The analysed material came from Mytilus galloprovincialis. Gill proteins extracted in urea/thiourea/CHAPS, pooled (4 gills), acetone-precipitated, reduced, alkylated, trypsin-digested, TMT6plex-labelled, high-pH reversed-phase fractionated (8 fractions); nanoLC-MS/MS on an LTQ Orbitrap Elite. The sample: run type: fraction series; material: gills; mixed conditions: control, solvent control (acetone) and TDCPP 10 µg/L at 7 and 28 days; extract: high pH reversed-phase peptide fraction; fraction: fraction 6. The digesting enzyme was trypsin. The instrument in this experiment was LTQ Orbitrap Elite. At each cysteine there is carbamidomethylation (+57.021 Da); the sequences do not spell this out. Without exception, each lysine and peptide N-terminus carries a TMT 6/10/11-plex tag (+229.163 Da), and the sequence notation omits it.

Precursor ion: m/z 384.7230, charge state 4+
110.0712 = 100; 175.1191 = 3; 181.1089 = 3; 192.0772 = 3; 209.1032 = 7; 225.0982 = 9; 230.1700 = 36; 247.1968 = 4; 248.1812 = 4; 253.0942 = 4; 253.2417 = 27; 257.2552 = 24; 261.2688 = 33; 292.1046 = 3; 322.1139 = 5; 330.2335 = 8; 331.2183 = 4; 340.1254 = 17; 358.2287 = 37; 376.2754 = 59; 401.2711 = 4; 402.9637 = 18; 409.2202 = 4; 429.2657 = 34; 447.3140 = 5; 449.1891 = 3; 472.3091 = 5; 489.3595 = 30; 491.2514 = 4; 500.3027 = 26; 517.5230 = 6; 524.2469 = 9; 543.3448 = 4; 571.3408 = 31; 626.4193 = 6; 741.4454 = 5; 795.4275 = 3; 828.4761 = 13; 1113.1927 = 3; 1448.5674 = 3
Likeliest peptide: QAAAHSDHLK
Conf.: high, 99%
Lower-ranked matches: n/a
Precursor mass error: +0.5 ppm | Matched intensity: 74% | Protein match: MICOS complex subunit MIC60 (MGAL_10B032260, A0A8B6F587) | Location: 452-461 | Protein's organism: Mytilus galloprovincialis | Order taken from the database: none
Peaks accounted for:
110.0712 = 100 [imm H]; 175.1191 = 3 [none]; 181.1089 = 3 [internal AH-28]; 192.0772 = 3 [none]; 209.1032 = 7 [internal AH]; 225.0982 = 9 [internal HS]; 230.1700 = 36 [tag ion]; 247.1968 = 4 [none]; 248.1812 = 4 [none]; 253.0942 = 4 [internal DH]; 253.2417 = 27 [none]; 257.2552 = 24 [none]; 261.2688 = 33 [none]; 292.1046 = 3 [none]; 322.1139 = 5 [internal HSD-18]; 330.2335 = 8 [a1]; 331.2183 = 4 [none]; 340.1254 = 17 [internal HSD]; 358.2287 = 37 [b1]; 376.2754 = 59 [y1]; 401.2711 = 4 [a2]; 402.9637 = 18 [none]; 409.2202 = 4 [none]; 429.2657 = 34 [b2]; 447.3140 = 5 [none]; 449.1891 = 3 [none]; 472.3091 = 5 [a3]; 489.3595 = 30 [y2]; 491.2514 = 4 [none]; 500.3027 = 26 [b3]; 517.5230 = 6 [none]; 524.2469 = 9 [none]; 543.3448 = 4 [a4]; 571.3408 = 31 [b4]; 626.4193 = 6 [y3]; 741.4454 = 5 [y4]; 795.4275 = 3 [b6]; 828.4761 = 13 [y5]; 1113.1927 = 3 [none]; 1448.5674 = 3 [none]